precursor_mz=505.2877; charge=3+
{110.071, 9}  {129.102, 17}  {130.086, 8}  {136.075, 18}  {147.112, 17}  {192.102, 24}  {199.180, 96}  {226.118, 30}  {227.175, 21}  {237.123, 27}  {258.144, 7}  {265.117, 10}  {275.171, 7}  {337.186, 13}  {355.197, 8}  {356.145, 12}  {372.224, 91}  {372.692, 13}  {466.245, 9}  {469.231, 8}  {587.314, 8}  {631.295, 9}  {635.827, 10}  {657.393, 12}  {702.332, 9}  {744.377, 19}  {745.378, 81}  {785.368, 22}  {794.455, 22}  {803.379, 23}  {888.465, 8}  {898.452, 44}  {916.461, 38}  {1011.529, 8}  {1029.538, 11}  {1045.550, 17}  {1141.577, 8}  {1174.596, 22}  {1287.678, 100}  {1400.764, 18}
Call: LILENHHATIPQK
Estimated confidence: firm, 99%
Theoretical neutral mass: 1512.8413 Da
Precursor error: +0.0 ppm
Intensity explained: 57%
Cleavages seen: 10 of 12
Stretches of unproven order: N5-H6, A8-T9
Peak identities:
imm H	110.07
y1-18	129.10
y1-17	130.09
y1	147.11
a2	199.18
internal-PQ	226.12
b2	227.18
y2-17	258.14
y2	275.17
y3-17	355.20
y3	372.22
y11-17^2+	635.83
y6	657.39
y7	794.46
b9-18	1011.53
b9	1029.54
y9	1045.55
y10	1174.60
y11	1287.68
y12	1400.76

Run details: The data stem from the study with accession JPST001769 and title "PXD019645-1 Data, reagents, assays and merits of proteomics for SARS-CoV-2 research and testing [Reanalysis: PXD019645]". The peptides come from proteins digested with trypsin. Tandem mass spectra were obtained on Orbitrap Fusion Lumos.